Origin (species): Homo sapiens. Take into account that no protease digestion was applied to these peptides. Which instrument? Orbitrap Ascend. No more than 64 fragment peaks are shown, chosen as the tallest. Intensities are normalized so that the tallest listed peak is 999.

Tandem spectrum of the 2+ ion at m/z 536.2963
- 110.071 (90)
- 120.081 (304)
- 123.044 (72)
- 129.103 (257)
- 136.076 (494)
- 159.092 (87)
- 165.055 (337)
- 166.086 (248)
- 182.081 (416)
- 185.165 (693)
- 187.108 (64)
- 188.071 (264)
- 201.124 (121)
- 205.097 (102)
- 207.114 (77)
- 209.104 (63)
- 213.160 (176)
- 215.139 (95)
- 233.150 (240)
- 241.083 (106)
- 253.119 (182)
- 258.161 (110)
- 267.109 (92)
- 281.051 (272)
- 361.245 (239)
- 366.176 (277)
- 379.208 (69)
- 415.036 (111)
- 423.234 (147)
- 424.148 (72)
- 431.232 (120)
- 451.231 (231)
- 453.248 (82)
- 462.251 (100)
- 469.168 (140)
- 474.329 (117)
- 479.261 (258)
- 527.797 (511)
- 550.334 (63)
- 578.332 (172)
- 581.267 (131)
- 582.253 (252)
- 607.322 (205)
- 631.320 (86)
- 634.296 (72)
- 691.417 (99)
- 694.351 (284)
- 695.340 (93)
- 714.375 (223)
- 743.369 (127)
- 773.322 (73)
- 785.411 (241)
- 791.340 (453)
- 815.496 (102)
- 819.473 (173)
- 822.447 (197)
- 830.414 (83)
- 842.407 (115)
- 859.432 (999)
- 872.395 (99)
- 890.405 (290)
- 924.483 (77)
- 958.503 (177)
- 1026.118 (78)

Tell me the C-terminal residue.
Phenylalanine, symbol F.

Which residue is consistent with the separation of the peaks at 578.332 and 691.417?
Here the gap is 113.085, a match for leucine or isoleucine (L/I) with its residue mass of 113.084.

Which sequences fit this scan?
LVVEHIQSF (prob. 99%)

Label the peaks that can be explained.
166.086 [y1+]; 253.119 [y2+]; 631.320 [y5+]; 859.432 [y7+]; 958.503 [y8+]; 213.160 [b2+]; 578.332 [b5+]; 691.417 [b6+]; 819.473 [b7+]; 842.407 [y7-NH3+]; 185.165 [a2+]; 550.334 [a5+]; 366.176 [int. VEH]; 379.208 [int. HIQ]; 479.261 [int. VEHI]; 110.071 [H immonium]; 120.081 [F immonium]

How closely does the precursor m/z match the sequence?
Theoretical m/z 536.2953; mass error +1.9 ppm.

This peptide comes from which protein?
Brefeldin A-inhibited guanine nucleotide-exchange protein 3 (ARFGEF3, Q5TH69), residues 1539 to 1547.

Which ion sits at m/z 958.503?
m/z 958.503 is assigned as y8+, that is, the last 8 residues (VVEHIQSF), charge 1+.

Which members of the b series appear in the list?
b2, b5, b6 and b7.